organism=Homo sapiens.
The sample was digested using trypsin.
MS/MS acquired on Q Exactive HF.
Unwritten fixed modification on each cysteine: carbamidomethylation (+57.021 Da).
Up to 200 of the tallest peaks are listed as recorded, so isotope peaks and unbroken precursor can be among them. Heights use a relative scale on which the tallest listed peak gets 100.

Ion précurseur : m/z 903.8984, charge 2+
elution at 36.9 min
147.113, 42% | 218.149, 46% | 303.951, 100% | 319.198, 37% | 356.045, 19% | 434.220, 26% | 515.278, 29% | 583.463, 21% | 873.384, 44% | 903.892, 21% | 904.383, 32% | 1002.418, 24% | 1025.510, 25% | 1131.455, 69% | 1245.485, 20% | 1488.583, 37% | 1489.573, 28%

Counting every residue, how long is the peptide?
15 amino acid residues.

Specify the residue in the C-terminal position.
Lysine, symbol K.

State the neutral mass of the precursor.
Evaluating 2 × (m/z − 1.00728) gives 1805.782 Da.

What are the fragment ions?
y1: 147.113
y2: 218.149
y3: 319.198
y4: 434.220
b4: 515.278
b7: 873.384
b8: 1002.418
b9: 1131.455
b10: 1245.485
b12: 1488.583
p^2: 903.892

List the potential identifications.
RQMVNEDEENQDTAK
Confidence in the match: 0.99
Could also be: none